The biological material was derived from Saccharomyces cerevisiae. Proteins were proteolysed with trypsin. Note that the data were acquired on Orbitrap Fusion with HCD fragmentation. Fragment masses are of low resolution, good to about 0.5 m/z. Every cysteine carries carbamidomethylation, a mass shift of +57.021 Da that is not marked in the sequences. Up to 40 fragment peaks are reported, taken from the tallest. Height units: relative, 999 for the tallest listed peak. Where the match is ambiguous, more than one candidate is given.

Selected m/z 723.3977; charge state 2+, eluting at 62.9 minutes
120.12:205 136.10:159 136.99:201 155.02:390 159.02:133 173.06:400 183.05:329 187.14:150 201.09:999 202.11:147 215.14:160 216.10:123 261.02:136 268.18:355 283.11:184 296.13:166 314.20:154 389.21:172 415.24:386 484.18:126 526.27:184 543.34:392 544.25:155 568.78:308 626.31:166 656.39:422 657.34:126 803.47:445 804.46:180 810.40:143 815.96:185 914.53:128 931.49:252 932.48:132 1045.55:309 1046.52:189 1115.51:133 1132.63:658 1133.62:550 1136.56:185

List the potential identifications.
EAISNQFIQFLK[Label:13C(6)15N(2)] (confidence 99%)

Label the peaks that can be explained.
155.02	y1 +K[Label:13C(6)15N(2)]
268.18	y2 +L
415.24	y3 +F
543.34	y4 +Q
656.39	y5 +I
803.47	y6 +F
931.49	y7 +Q
1045.55	y8 +N
1132.63	y9 +S
201.09	b2 +EA
314.20	b3 +I
136.99	y1-H2O
526.27	y4-NH3
914.53	y7-NH3
1115.51	y9-NH3
183.05	b2-H2O
296.13	b3-H2O
626.31	b6-NH3
173.06	a2
120.12	imm. F
544.25	y4 isotope
657.34	y5 isotope
804.46	y6 isotope
932.48	y7 isotope
1046.52	y8 isotope
1133.62	y9 isotope